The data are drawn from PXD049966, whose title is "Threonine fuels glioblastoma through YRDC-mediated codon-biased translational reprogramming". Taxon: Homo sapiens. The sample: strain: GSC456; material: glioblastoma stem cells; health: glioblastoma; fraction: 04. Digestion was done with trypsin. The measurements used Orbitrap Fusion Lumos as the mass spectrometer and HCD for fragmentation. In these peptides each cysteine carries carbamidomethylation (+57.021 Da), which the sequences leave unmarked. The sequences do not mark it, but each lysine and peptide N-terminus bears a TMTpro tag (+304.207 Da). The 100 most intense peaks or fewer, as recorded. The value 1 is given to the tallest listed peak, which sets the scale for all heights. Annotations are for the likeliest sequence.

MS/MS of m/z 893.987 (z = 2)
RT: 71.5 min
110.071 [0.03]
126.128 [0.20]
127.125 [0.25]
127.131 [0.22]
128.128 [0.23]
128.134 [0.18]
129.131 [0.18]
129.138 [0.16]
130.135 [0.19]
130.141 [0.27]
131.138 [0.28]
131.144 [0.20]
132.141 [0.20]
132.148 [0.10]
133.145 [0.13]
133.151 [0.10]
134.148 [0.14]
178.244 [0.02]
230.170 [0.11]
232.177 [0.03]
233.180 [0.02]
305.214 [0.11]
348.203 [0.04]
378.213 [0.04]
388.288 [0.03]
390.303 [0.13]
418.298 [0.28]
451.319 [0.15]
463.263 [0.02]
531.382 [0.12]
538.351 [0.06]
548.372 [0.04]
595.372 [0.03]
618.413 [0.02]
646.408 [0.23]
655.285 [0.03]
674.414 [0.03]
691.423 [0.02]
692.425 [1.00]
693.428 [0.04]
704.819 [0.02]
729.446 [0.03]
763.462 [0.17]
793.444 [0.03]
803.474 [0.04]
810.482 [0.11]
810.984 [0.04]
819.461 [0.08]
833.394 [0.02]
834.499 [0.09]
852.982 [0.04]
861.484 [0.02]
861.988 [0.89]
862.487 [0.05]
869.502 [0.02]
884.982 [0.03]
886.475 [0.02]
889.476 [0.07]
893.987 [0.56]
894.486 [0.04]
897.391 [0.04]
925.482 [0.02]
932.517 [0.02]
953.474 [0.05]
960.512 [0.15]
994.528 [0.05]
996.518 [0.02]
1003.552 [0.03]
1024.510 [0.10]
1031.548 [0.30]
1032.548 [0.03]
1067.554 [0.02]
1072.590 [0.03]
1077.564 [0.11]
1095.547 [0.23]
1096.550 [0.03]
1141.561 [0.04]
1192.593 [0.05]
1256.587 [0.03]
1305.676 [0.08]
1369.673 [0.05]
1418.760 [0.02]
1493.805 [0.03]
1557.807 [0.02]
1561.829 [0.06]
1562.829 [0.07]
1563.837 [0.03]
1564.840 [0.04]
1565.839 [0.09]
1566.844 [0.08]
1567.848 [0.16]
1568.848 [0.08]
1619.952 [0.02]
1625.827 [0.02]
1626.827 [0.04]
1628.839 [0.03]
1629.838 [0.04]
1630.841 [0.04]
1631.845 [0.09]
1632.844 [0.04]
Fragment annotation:
y1+ 451.319
y2+ 538.351
y3+ 595.372
y4+ 692.425
y5+ 763.462
y6+ 834.499
y7+ 994.528
y8+ 1141.561
y9+ 1256.587
y10+ 1369.673
b1+ 418.298
b2+ 531.382
b3+ 646.408
b4+ 793.444
b5+ 953.474
b6+ 1024.510
b7+ 1095.547
b8+ 1192.593
y4-H2O+ 674.414
y8-CH4SO+ 1077.564
y10-CH4SO+ 1305.676
b4-CH4SO+ 729.446
b5-CH4SO+ 889.476
b6-CH4SO+ 960.512
b7-CH4SO+ 1031.548
a1+ 390.303
a3+ 618.413
a5+ 925.482
a6+ 996.518
a7+ 1067.554
parent-CH4SO++ 861.988
parent-H2O++ 884.982
parent++ 893.987
cleaved tag 305.214
tag reporter 126.128
tag reporter 127.125
tag reporter 127.131
tag reporter 128.128
tag reporter 128.134
tag reporter 129.131
tag reporter 129.138
tag reporter 130.135
tag reporter 130.141
tag reporter 131.138
tag reporter 131.144
tag reporter 132.141
tag reporter 132.148
tag reporter 133.145
tag reporter 133.151
tag reporter 134.148
y4+ isotope 693.428
parent-CH4SO++ isotope 862.487
parent++ isotope 894.486
b7-CH4SO+ isotope 1032.548
b7+ isotope 1096.550
Peptide: ILDM(ox)CAAPGSK - 99%
Share of listed intensity explained: 81%
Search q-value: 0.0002
Protein: RNA cytosine C(5)-methyltransferase NSUN2 (NSUN2, Q08J23)
Position in protein: 180-190
Protein's organism: Homo sapiens
Precursor neutral mass: 1785.959 Da
Order taken from the database: none